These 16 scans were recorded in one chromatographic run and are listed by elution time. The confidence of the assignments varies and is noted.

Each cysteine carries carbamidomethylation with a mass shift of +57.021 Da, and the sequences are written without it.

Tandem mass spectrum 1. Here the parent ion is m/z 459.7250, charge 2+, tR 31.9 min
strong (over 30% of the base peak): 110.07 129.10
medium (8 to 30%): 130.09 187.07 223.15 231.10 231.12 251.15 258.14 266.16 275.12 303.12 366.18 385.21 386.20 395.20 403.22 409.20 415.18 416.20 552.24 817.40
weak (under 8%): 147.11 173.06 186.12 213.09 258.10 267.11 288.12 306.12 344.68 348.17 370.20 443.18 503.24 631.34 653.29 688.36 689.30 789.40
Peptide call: EKQEQEK [65%]
Peak assignments:
129.10,y1-H2O
130.09,y1-NH3
147.11,y1
258.14,b2
386.20,b3
395.20,y6²⁺
789.40,y6

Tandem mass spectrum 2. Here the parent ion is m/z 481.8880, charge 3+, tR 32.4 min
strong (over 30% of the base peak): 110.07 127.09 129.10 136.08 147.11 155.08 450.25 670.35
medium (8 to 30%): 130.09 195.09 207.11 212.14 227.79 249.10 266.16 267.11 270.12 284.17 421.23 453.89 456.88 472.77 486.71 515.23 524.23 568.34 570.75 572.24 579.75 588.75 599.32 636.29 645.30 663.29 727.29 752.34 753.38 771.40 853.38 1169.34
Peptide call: GPLEGHTESDHHK [90%]
Molecular formula: C60H90N20O22
Calculated mass: 1442.6539 Da
Backbone bonds with an ion: 8 of 12
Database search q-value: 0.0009
Protein: Protein Jumonji (Jarid2, Q62315)
Residues: 733-745
Species: Mus musculus
Peak assignments:
110.07,imm H
127.09,a2
129.10,y1-H2O
130.09,y1-NH3
147.11,y1
155.08,b2
195.09,int. GH
266.16,y2-H2O
284.17,y2
421.23,y3
486.71,y8-H2O²⁺
515.23,y9-H2O²⁺
524.23,y9²⁺
579.75,y10-H2O²⁺
588.75,y10²⁺
636.29,y11-H2O²⁺
645.30,y11²⁺
752.34,y6
853.38,y7

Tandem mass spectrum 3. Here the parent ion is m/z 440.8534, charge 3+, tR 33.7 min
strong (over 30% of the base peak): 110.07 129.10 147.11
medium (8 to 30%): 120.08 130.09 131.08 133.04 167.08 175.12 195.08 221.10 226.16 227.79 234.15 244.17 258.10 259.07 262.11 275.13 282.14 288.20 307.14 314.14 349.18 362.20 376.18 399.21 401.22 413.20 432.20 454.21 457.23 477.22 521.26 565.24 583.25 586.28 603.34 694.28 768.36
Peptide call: HHTM[Oxidation]SQEFCK [99%]
Molecular formula: C54H81N17O18S2
Calculated mass: 1319.5387 Da
Backbone bonds with an ion: 7 of 9
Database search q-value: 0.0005
Protein: E3 ubiquitin-protein ligase BRE1A (Rnf20, Q5DTM8)
Residues: 243-252
Species: Mus musculus
Peak assignments:
110.07,imm H
120.08,imm F
129.10,y1-H2O
130.09,y1-NH3
133.04,imm C(cam)
147.11,y1
262.11,b4²⁺
275.13,b2
307.14,y2
376.18,b3
454.21,y3
565.24,y4-H2O
583.25,y4
694.28,y5-NH3

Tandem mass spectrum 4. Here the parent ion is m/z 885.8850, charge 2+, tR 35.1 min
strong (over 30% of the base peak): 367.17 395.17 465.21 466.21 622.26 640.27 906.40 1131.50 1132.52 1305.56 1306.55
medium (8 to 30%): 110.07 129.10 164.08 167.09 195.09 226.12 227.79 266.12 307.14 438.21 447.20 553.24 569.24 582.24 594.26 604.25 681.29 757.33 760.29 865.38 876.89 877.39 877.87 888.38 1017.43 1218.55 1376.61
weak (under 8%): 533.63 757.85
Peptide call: AEGHASSPQPQSEGTCK [99%]
Molecular formula: C70H111N23O29S
Calculated mass: 1769.7639 Da
Backbone bonds with an ion: 10 of 16
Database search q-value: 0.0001
Protein: Junctional cadherin 5-associated protein (Jcad, Q5DTX6)
Residues: 537-553
Species: Mus musculus
Peak assignments:
110.07,imm H
129.10,y1-H2O
167.09,int. GH-CO
195.09,int. GH
226.12,int. PQ
266.12,int. GHA
307.14,y2
367.17,a4
395.17,b4
438.21,a5
447.20,y4-H2O
465.21,y4
466.21,b5
553.24,b6
594.26,y5
622.26,b7-H2O
640.27,b7
681.29,y6
757.33,y14²⁺
865.38,b9
876.89,parent-H2O²⁺
877.39,parent-NH3²⁺
888.38,y8-H2O
906.40,y8
1017.43,y9-NH3
1131.50,y10
1218.55,y11
1305.56,y12
1306.55,b13
1376.61,y13

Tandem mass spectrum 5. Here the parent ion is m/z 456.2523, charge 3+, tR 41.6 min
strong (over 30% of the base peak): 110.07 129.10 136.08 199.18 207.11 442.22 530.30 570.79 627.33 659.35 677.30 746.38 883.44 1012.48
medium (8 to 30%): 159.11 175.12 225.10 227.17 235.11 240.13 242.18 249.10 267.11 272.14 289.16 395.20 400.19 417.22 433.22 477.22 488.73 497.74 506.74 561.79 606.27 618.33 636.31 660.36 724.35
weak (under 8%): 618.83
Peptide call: LLKEHSELQNR [99%]
Molecular formula: C58H99N19O19
Calculated mass: 1365.7365 Da
Backbone bonds with an ion: 10 of 10
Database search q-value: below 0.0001
Protein: B-cell receptor-associated protein 29 (Bcap29, Q61334)
Residues: 221-231
Species: Mus musculus
Peak assignments:
110.07,imm H
175.12,y1
199.18,a2
225.10,int. HS
227.17,b2
242.18,int. LK
249.10,int. EH-H2O
267.11,int. EH
272.14,y2-NH3
289.16,y2
395.20,int. KEH
400.19,y3-NH3
417.22,y3
433.22,y7-H2O²⁺
442.22,y7²⁺
497.74,y8-H2O²⁺
506.74,y8²⁺
530.30,y4
561.79,y9-H2O²⁺
570.79,y9²⁺
618.33,y10-H2O²⁺
627.33,y10²⁺
659.35,y5
746.38,y6
883.44,y7
1012.48,y8

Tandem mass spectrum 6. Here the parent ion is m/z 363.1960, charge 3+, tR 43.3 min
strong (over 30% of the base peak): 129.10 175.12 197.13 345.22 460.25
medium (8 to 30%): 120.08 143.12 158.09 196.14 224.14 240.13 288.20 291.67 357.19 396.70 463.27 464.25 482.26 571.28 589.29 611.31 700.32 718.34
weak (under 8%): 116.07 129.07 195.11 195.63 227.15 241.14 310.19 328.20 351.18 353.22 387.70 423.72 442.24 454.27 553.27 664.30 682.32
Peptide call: QLKEEDGLR [99%]
Molecular formula: C45H78N14O17
Calculated mass: 1086.5669 Da
Backbone bonds with an ion: 7 of 8
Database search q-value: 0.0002
Protein: Vesicle-associated membrane protein-associated protein B (Vapb, Q9QY76)
Residues: 189-197
Species: Mus musculus
Peak assignments:
158.09,y1-NH3
175.12,y1
224.14,b2-H2O
241.14,b4-H2O²⁺
288.20,y2
328.20,y3-NH3
345.22,y3
353.22,b3-NH3
357.19,parent-H2O³⁺
423.72,y7²⁺
442.24,y4-H2O
460.25,y4
482.26,b4-NH3
571.28,y5-H2O
589.29,y5
611.31,b5-NH3
700.32,y6-H2O
718.34,y6

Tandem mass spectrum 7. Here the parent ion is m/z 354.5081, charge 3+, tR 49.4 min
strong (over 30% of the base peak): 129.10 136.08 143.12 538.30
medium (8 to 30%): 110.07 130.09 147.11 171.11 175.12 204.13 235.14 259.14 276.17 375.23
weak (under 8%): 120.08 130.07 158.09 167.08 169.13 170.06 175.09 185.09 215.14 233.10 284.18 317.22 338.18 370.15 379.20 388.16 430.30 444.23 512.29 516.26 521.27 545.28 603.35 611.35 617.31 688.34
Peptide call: LEMATHMTK [90%]
Molecular formula: C44H76N12O14S2
Calculated mass: 1060.5045 Da
Backbone bonds with an ion: 5 of 8
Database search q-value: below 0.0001
Protein: Switch-associated protein 70 (Swap70, Q6A028)
Residues: 524-532
Species: Mus musculus
Peak assignments:
110.07,imm H
129.10,y1-H2O
130.09,y1-NH3
147.11,y1
215.14,a2
379.20,y3
516.26,y4
617.31,y5
688.34,y6

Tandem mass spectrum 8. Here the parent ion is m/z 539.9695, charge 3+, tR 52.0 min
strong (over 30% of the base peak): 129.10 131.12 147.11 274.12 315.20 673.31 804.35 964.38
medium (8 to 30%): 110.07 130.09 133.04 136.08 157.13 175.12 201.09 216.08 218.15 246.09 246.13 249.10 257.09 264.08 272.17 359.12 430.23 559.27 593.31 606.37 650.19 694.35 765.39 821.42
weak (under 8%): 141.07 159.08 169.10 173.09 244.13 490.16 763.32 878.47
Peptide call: ADVDKIIQEPPHKK [60%]
Peak assignments:
110.07,imm H
129.10,y1-H2O
130.09,y1-NH3
147.11,y1
159.08,a2
606.37,y5
Probably co-isolated: ICMNEDPAK (2+), giving y2 218.15, b2 274.12, y3 315.20, y4 430.23, y5 559.27, y6 673.31, y7 804.35, y8 964.38

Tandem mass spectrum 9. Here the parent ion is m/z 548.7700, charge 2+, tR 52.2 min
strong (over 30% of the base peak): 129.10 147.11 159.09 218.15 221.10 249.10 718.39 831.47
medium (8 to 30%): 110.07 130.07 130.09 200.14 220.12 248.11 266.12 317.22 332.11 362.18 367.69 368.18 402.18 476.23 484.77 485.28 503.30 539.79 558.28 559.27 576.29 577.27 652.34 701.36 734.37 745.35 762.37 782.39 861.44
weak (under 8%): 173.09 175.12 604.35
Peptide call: SEDIKDFSR [60%]
Peak assignments:
175.12,y1
332.11,b3
652.34,y5
Probably co-isolated: QHINTWVAK (2+), giving y1 147.11, y2 218.15, b2 266.12, y3 317.22, y4 503.30, y5 604.35, y6 718.39, y7 831.47

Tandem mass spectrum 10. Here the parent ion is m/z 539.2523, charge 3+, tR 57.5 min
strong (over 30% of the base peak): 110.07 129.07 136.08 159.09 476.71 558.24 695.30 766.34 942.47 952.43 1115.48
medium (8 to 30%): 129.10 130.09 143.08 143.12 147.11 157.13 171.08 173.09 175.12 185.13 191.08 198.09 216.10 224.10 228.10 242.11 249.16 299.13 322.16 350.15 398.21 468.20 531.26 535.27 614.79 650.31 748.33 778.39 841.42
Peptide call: AGSTALYWACHGGHK [99%]
Molecular formula: C71H102N22O20S
Calculated mass: 1614.7361 Da
Backbone bonds with an ion: 11 of 14
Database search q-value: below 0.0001
Protein: Osteoclast-stimulating factor 1 (Ostf1, Q62422)
Residues: 105-119
Species: Mus musculus
Peak assignments:
110.07,imm H
129.07,b2
129.10,y1-H2O
130.09,y1-NH3
136.08,imm Y
147.11,y1
157.13,int. AL-CO
159.09,imm W
173.09,int. TA
185.13,int. AL
198.09,b3-H2O
216.10,b3
299.13,b4-H2O
322.16,int. YW-CO
350.15,int. YW
398.21,y4
468.20,y8-NH3²⁺
476.71,y8²⁺
535.27,y5
558.24,y9²⁺
614.79,y10²⁺
650.31,y11²⁺
695.30,y6
766.34,y7
952.43,y8
1115.48,y9

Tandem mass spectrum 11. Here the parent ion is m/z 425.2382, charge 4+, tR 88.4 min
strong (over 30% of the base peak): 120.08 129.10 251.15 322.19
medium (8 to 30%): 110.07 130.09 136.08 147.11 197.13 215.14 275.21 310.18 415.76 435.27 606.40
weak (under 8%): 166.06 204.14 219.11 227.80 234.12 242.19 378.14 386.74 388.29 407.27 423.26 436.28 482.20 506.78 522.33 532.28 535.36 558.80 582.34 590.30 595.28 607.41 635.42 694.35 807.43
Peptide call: LHALFSQEHLVIYK [99%]
Molecular formula: C81H124N20O20
Calculated mass: 1696.9301 Da
Backbone bonds with an ion: 10 of 13
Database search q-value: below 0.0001
Protein: ADP-ribose pyrophosphatase, mitochondrial (Nudt9, Q8BVU5)
Residues: 253-266
Species: Mus musculus
Peak assignments:
110.07,imm H
120.08,imm F
129.10,y1-H2O
130.09,y1-NH3
136.08,imm Y
147.11,y1
251.15,b2
310.18,y2
322.19,b3
386.74,y6²⁺
407.27,a4
423.26,y3
435.27,b4
482.20,int. SQEH
506.78,y8-NH3²⁺
522.33,y4
558.80,y9²⁺
582.34,b5
635.42,y5

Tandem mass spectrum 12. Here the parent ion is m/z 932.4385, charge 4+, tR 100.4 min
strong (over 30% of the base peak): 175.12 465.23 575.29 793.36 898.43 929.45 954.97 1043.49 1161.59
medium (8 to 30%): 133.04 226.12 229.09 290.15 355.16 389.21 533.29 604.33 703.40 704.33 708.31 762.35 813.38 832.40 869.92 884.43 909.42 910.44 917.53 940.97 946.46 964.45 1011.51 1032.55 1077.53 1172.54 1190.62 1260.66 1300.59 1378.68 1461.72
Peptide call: GLPHNQDFPAHENQPLLLTSGCQENPQEWVDR [99%]
Molecular formula: C161H240N48O53S
Calculated mass: 3725.7281 Da
Backbone bonds with an ion: 16 of 31
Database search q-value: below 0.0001
Protein: Torsin-1A-interacting protein 1 (Tor1aip1, Q921T2)
Residues: 275-306
Species: Mus musculus
Peak assignments:
133.04,imm C(cam)
175.12,y1
226.12,int. QP
290.15,y2
355.16,int. PQE
389.21,y3
465.23,y7²⁺
575.29,y4
704.33,y5
762.35,b7
793.36,b14²⁺
832.40,y6
898.43,b16²⁺
909.42,b8
929.45,y7
946.46,b17-NH3²⁺
954.97,b17²⁺
1011.51,b18²⁺
1043.49,y8
1172.54,y9
1300.59,y10
Probably co-isolated: NNSSSNVEDTIVALNMR (2+), giving b2 229.09, y4 533.29, y5 604.33, y8 917.53, y9 1032.55, y10 1161.59, y11 1260.66

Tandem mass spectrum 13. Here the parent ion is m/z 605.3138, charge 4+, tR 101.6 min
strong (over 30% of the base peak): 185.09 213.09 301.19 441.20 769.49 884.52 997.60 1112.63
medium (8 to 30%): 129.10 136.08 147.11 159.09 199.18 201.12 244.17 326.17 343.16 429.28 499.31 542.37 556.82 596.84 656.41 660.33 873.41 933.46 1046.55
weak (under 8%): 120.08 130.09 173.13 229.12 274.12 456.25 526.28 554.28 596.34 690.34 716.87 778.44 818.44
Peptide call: ILDKCNEIISWLDKNQTAEK [90%]
Molecular formula: C105H172N28O35S
Calculated mass: 2417.2261 Da
Backbone bonds with an ion: 8 of 19
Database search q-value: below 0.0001
Protein: Heat shock cognate 71 kDa protein (Hspa8, P63017)
Residues: 570-589
Species: Mus musculus
Peak assignments:
129.10,y1-H2O
130.09,y1-NH3
147.11,y1
159.09,imm W
199.18,a2
660.33,y11²⁺
690.34,y6
716.87,y12²⁺
818.44,y7
873.41,b7
933.46,y8
1046.55,y9

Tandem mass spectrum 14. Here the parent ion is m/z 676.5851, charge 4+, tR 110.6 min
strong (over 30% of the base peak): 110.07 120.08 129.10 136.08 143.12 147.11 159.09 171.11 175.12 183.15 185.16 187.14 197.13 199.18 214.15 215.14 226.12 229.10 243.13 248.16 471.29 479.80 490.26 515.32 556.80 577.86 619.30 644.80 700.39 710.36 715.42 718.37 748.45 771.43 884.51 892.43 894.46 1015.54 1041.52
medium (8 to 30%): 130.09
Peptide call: QIELTPEDVKDAHWFYDTPGITK [60%]
Peak assignments:
110.07,imm H
120.08,imm F
129.10,y1-H2O
130.09,y1-NH3
136.08,imm Y
147.11,y1
159.09,imm W
214.15,a2
248.16,y2
515.32,y5
894.46,y8
1041.52,y9

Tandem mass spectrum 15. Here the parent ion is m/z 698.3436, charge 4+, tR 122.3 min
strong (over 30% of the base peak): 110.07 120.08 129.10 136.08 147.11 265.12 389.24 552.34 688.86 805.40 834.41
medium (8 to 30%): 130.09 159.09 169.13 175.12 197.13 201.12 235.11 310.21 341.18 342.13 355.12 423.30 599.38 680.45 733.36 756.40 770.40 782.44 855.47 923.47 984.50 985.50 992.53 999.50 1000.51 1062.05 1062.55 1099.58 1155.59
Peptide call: YEDFLSCATLLSKEEEAGVKELMK [60%]
Peak assignments:
120.08,imm F
129.10,y1-H2O
130.09,y1-NH3
136.08,imm Y
147.11,y1
265.12,a2
1062.05,y19²⁺
1062.55,y19²⁺ M+1
Probably co-isolated: QENLPDEIYHVYSFALR (3+), giving y1 175.12, y6 756.40, y7 855.47, y8 992.53, y9 1155.59

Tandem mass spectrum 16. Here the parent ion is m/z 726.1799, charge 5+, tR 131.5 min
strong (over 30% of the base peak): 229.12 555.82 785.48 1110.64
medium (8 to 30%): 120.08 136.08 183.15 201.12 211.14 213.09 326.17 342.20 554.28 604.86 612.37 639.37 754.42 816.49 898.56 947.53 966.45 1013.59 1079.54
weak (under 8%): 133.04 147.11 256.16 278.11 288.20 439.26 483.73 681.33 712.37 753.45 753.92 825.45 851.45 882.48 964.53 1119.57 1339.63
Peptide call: SGVAYIVAPSGSTADKVVIEACDELGIVLAHTDLR [60%]
Peak assignments:
133.04,imm C(cam)
136.08,imm Y
288.20,y2
712.37,y6
825.45,y7
1079.54,b22-H2O²⁺
Probably co-isolated: LDLPDLPLSDLLK (2+), giving y1 147.11, b2 229.12, b3 342.20, b4 439.26, b5 554.28, y7 785.48, y8 898.56, b9 964.53, y9 1013.59, y10 1110.64

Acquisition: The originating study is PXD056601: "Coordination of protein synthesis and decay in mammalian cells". The origin of the sample is Mus musculus. The study asks how changes in global protein synthesis rates alter protein degradation and dilution rates in mammalian cells. It combines live-cell imaging and modelling with label-free proteomics of mouse fibroblasts (NIH/3T3) and mouse embryonic stem cells (CGR8) treated with cycloheximide or DMSO vehicle. The proteins had been digested by trypsin. Fragmentation was carried out by HCD, with Orbitrap Exploris 480 as the instrument.